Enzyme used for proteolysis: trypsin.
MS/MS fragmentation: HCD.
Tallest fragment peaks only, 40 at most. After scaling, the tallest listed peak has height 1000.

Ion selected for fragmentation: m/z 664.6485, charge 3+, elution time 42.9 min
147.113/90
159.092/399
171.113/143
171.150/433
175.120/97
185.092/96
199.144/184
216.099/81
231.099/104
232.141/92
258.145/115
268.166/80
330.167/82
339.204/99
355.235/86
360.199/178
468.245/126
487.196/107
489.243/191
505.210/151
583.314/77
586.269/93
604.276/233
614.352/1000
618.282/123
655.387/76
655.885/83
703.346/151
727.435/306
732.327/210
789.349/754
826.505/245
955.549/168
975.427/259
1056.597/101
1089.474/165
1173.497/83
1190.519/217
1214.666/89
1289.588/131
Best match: VVGCSSAVVTNWGNEEQGR
How sure: 0.99
Not ruled out: none
Molecular formula: C82H130N26O30S; Calculated monoisotopic mass: 1990.9167 Da; Intensity explained: 59%; Backbone bonds with an ion: 13 of 18; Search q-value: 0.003; Precursor neutral mass: 1990.924 Da
Peaks accounted for:
147.113/90 <n/a>
159.092/399 <imm W>
171.113/143 <internal AV>
171.150/433 <a2>
175.120/97 <y1>
185.092/96 <n/a>
199.144/184 <b2>
216.099/81 <internal TN>
231.099/104 <n/a>
232.141/92 <y2>
258.145/115 <internal SAV>
268.166/80 <n/a>
330.167/82 <n/a>
339.204/99 <n/a>
355.235/86 <n/a>
360.199/178 <y3>
468.245/126 <n/a>
487.196/107 <internal WGNE>
489.243/191 <y4>
505.210/151 <n/a>
583.314/77 <n/a>
586.269/93 <b7-H2O>
604.276/233 <b7>
614.352/1000 <n/a>
618.282/123 <y5>
655.387/76 <n/a>
655.885/83 <n/a>
703.346/151 <b8>
727.435/306 <n/a>
732.327/210 <y6>
789.349/754 <y7>
826.505/245 <n/a>
955.549/168 <n/a>
975.427/259 <y8>
1056.597/101 <n/a>
1089.474/165 <y9>
1173.497/83 <y10-NH3>
1190.519/217 <y10>
1214.666/89 <n/a>
1289.588/131 <y11>